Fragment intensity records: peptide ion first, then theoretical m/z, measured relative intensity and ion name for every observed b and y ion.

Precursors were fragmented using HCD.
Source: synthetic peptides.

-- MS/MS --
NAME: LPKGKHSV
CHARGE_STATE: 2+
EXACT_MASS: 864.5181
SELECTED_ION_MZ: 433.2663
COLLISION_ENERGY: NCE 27
752.441; 224 [y7]
655.389; 241 [y6]
527.294; 117 [y5]
376.724; 999 [y7^2]
374.727; 144 [b7^2]
342.177; 92 [y3]
328.198; 137 [y6^2]
211.144; 67 [b2]
205.118; 78 [y2]
118.086; 42 [y1]

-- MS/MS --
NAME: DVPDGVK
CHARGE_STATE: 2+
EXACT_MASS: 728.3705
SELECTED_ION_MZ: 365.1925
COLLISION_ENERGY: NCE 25
515.282; 999 [y5]
418.230; 120 [y4]
303.203; 69 [y3]
258.145; 388 [y5^2]
246.181; 14 [y2]
215.103; 162 [b2]
147.113; 224 [y1]

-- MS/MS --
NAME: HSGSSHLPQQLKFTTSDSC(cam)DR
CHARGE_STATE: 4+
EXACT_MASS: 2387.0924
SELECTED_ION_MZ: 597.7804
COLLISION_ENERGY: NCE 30
1329.610; 22 [y11]
1216.526; 47 [y10]
1088.431; 150 [y9]
1059.497; 11 [b10]
941.363; 155 [y8]
898.436; 53 [y15^2]
841.894; 858 [y14^2]
840.315; 231 [y7]
793.367; 44 [y13^2]
751.018; 127 [y20^3]
739.268; 248 [y6]
729.338; 71 [y12^2]
722.008; 52 [y19^3]
706.327; 284 [b7]
665.309; 34 [y11^2]
652.236; 125 [y5]
650.841; 33 [b12^2]
617.971; 33 [b17^3]
608.767; 39 [y10^2]
599.293; 78 [y15^3]
593.243; 511 [b6]
586.794; 132 [b11^2]
561.598; 580 [y14^3]
550.618; 21 [b15^3]
544.719; 22 [y9^2]
537.209; 226 [y4]
530.252; 161 [b10^2]
516.935; 35 [b14^3]
483.253; 46 [b13^3]
471.185; 16 [y8^2]
466.223; 54 [b9^2]
456.184; 92 [b5]
450.177; 35 [y3]
434.230; 8 [b12^3]
420.661; 19 [y7^2]
402.193; 17 [b8^2]
369.152; 23 [b4]
353.667; 391 [b7^2]
297.125; 999 [b6^2]
290.146; 10 [y2]
282.120; 10 [b3]
225.098; 96 [b2]
175.119; 105 [y1]

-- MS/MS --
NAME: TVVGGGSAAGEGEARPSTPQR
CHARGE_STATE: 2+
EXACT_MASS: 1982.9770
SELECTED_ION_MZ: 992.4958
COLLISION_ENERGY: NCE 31
1299.629; 532 [b15]
1098.565; 244 [y10]
912.501; 457 [y8]
892.438; 385 [y19^2]
713.855; 265 [y14^2]
685.363; 999 [y6]
678.337; 284 [y13^2]
642.818; 334 [y12^2]
549.786; 721 [y10^2]
400.230; 227 [y3]
201.123; 264 [b2]
175.119; 335 [y1]

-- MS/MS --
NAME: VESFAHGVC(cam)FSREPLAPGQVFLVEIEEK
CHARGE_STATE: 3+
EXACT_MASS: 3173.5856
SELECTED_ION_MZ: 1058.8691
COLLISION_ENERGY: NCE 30
1787.853; 429 [b16]
1387.747; 590 [y12]
1329.163; 218 [b24^2]
1321.176; 804 [y23^2]
1290.694; 289 [y11]
1264.641; 275 [b23^2]
1252.646; 653 [y22^2]
1224.136; 214 [y21^2]
1215.107; 482 [b22^2]
1174.601; 305 [y20^2]
1158.565; 522 [b21^2]
1085.031; 803 [b20^2]
1035.497; 841 [b19^2]
1006.546; 275 [y8]
894.430; 999 [b16^2]
858.912; 316 [b15^2]
827.405; 348 [b8]
753.843; 357 [b13^2]
746.393; 452 [y6]
728.336; 174 [b7]
694.377; 178 [y12^2]
671.315; 472 [b6]
647.325; 571 [y5]
518.282; 524 [y4]
405.198; 299 [y3]
316.150; 312 [b3]
276.155; 408 [y2]
229.118; 481 [b2]
147.113; 515 [y1]

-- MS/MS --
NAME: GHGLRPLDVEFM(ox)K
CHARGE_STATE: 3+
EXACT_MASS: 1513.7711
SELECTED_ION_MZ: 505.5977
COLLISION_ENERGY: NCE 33
1074.569; 122 [b10]
846.458; 78 [b8]
669.328; 82 [y5]
660.853; 854 [y11^2]
632.342; 87 [y10^2]
611.322; 227 [b11^2]
575.800; 30 [y9^2]
537.788; 520 [b10^2]
521.294; 67 [b5]
497.749; 38 [y8^2]
473.267; 394 [b9^2]
441.217; 152 [y3]
423.733; 161 [b8^2]
366.219; 24 [b7^2]
294.148; 119 [y2]
261.151; 66 [b5^2]
252.109; 99 [b3]
195.088; 999 [b2]
147.113; 413 [y1]

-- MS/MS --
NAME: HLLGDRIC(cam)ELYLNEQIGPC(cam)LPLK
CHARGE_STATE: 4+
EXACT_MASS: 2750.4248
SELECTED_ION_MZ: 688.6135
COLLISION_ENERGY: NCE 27
1483.773; 22 [b12]
1370.688; 35 [b11]
1207.625; 50 [b10]
1025.581; 43 [y9]
1013.015; 43 [b17^2]
984.504; 53 [b16^2]
965.499; 26 [b8]
927.962; 426 [b15^2]
897.523; 317 [y8]
863.933; 296 [b14^2]
831.419; 14 [b21^3]
805.468; 26 [b7]
799.411; 410 [b13^2]
784.439; 999 [y7]
742.390; 504 [b12^2]
727.417; 364 [y6]
692.384; 15 [b6]
685.848; 760 [b11^2]
656.672; 38 [b16^3]
630.364; 49 [y5]
618.977; 27 [b15^3]
604.316; 313 [b10^2]
576.291; 152 [b14^3]
547.774; 77 [b9^2]
536.283; 13 [b5]
533.277; 20 [b13^3]
513.294; 26 [y9^2]
495.262; 34 [b12^3]
483.253; 16 [b8^2]
470.334; 45 [y4]
449.265; 57 [y8^2]
392.723; 181 [y7^2]
364.212; 119 [y6^2]
357.250; 206 [y3]
251.150; 98 [b2]
147.113; 59 [y1]

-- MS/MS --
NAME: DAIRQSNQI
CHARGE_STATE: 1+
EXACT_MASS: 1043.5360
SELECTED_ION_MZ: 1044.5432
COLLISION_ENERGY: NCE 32
929.516; 999 [y8]
913.449; 68 [b8]
785.390; 95 [b7]
745.395; 63 [y6]
584.315; 46 [b5]
456.257; 190 [b4]
300.155; 60 [b3]

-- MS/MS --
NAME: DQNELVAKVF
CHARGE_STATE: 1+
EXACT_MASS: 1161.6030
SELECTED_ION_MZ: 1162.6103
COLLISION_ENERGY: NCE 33
1047.583; 17 [y9]
997.531; 297 [b9]
919.525; 9 [y8]
898.463; 25 [b8]
805.482; 9 [y7]
770.368; 116 [b7]
699.331; 252 [b6]
676.439; 28 [y6]
600.262; 480 [b5]
563.355; 57 [y5]
487.178; 999 [b4]
464.287; 170 [y4]
393.250; 158 [y3]
358.136; 236 [b3]
265.155; 46 [y2]
244.093; 538 [b2]
166.086; 8 [y1]